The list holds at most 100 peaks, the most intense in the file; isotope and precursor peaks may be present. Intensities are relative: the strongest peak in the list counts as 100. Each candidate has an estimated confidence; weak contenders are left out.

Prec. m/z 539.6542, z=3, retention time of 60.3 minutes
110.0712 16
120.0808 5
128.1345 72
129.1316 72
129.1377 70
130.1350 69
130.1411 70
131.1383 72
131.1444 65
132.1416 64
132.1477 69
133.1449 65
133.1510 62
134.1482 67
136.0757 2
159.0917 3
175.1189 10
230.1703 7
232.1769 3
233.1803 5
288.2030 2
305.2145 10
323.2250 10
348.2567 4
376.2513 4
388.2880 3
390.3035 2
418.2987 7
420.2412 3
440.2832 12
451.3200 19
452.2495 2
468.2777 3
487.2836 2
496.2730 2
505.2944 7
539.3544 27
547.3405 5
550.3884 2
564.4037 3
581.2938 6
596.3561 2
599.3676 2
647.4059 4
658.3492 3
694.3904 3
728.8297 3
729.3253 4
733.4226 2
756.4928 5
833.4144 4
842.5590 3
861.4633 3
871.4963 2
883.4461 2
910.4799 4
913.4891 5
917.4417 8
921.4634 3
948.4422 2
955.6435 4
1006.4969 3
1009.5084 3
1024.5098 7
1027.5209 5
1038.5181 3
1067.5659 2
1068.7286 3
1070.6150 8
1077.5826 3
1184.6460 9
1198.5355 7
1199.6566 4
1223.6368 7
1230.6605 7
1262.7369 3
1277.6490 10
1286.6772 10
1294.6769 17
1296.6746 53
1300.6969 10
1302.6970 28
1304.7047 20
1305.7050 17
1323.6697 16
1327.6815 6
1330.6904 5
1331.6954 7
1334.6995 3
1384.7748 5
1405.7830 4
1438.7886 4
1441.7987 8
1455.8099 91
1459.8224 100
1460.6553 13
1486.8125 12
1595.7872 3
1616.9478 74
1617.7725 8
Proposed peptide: (tmtpro)-IEANEALVK(tmtpro) and a sodium ion in place of a proton (+21.982 Da), position not fixed by the fragments, very low
Measured neutral mass: 1615.941 Da
Fragment matches: 1616.9478: prec | 129.1316: tag reporter | 128.1345: tag reporter | 131.1383: tag reporter | 129.1377: tag reporter | 130.1411: tag reporter | 132.1477: tag reporter | 130.1350: tag reporter | 134.1482: tag reporter | 133.1449: tag reporter | 131.1444: tag reporter | 132.1416: tag reporter | 133.1510: tag reporter | 451.3200: y1 | 305.2145: intact tag | 1070.6150: y7 | 418.2987: b1 | 547.3405: b2 | 1199.6566: y8 | 883.4461: b5 | 390.3035: a1 | 1067.5659: b7 | 550.3884: y2

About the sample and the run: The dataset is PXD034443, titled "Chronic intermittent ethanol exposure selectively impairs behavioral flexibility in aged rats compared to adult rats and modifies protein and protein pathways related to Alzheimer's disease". Source species: Rattus norvegicus. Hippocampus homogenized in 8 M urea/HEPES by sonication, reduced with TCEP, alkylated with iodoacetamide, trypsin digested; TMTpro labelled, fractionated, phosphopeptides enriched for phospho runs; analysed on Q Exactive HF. Sample conditions: material: hippocampus; time: aged (70 weeks old at start); tmt mix: ethanol gavage and water gavage rats; fraction: 1. The peptides come from proteins digested with trypsin. Analysis was carried out on Q Exactive HF.